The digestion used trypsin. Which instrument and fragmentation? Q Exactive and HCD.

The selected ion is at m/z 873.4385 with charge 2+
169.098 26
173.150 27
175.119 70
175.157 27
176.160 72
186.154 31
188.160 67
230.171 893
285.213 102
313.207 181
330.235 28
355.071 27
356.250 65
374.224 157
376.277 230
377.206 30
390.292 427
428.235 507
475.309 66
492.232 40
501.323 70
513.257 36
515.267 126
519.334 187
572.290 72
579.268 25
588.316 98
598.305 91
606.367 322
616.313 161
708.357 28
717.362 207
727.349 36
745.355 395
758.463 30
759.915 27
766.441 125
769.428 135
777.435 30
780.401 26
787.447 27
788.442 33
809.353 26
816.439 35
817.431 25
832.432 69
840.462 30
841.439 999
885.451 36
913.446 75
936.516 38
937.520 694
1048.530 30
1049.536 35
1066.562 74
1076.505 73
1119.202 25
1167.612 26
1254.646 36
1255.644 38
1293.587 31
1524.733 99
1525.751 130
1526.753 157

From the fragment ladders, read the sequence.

Neutral precursor mass: 1744.862 Da, from m/z 873.4385 at charge 2+.

y ions, from the C-terminus, starting at water plus a proton (19.018):
y1 376.277: +357.259 = K(+229.16)
y2 519.334: +143.057 = E(+14.02)
y3 606.367: +87.033 = S
y4 769.428: +163.061 = Y
y5 840.462: +71.034 = A
y6 937.520: +97.058 = P
y7 1066.562: +129.042 = E
y8 1167.612: +101.050 = T
y9 1254.646: +87.034 = S
Intact peptide (MH+) less the final y ion: 491.22 = a gap (could be D + M(+15.99), after taking off the terminal +229.16, in either order)

With a proton (1.007) as the starting point, the b ladder from the N-terminus reads:
b1 377.206: +376.199 = M(+15.99) with the terminal +229.16
b2 492.232: +115.026 = D
b3 579.268: +87.036 = S
b5 809.353: +230.085 = a gap (could be E + T, in either order)

Match = (tmt)-M(ox)DSTEPAYSE(me)K(tmt), mass (calc.) = 1744.860 Da.

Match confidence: 90%
Labelled peaks:
mz,ion
230.17,whole tag
376.28,y_1
377.21,b_1
428.24,b_2-CH4SO
492.23,b_2
501.32,y_2-H2O
515.27,b_3-CH4SO
519.33,y_2
579.27,b_3
606.37,y_3
616.31,b_4-CH4SO
745.36,b_5-CH4SO
769.43,y_4
809.35,b_5
840.46,y_5
841.44,parent-CH4SO^2
913.45,b_7-CH4SO
937.52,y_6
1049.54,y_7-NH3
1066.56,y_7
1076.51,b_8-CH4SO
1167.61,y_8
1254.65,y_9
1255.64,y_9 M+1